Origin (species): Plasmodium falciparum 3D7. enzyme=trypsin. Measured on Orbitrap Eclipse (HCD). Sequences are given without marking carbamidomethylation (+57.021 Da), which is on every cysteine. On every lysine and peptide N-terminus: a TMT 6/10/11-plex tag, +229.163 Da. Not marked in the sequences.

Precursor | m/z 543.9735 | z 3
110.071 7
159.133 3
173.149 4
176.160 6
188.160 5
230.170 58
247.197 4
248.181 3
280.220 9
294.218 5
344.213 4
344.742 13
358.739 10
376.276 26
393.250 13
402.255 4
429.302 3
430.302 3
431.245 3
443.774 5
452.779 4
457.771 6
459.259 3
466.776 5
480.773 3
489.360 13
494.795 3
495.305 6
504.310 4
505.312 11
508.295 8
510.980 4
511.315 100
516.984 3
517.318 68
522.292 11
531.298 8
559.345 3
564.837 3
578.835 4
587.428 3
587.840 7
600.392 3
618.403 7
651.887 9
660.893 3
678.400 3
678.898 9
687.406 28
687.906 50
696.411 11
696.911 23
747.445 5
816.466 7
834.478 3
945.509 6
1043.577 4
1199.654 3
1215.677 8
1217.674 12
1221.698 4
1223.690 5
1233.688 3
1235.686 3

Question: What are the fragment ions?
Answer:
ion	m/z
y1 +K	376.28
y2 +I	489.36
y3 +E	618.40
y4 +E	747.45
b1 +K	587.43
b1^2+	294.22
b2^2+ +E	358.74
y3-H2O	600.39
y5-H3PO4	816.47
y6-H3PO4	945.51
b3-H3PO4^2+	393.25
b4-H3PO4^2+	457.77
b5-H3PO4	1043.58
b5-H3PO4^2+	522.29
b6-H3PO4^2+	578.84
p-H3PO4^3+	511.32
tag ion	230.17

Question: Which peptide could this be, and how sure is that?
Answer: KES[Phospho]EEIK
Assignment confidence: almost certain, 99%

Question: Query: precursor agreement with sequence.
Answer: Theoretical m/z 543.9738; mass error -0.5 ppm.

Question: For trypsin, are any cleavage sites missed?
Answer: Yes, 1: after K1.

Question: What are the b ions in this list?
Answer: b1 and b2.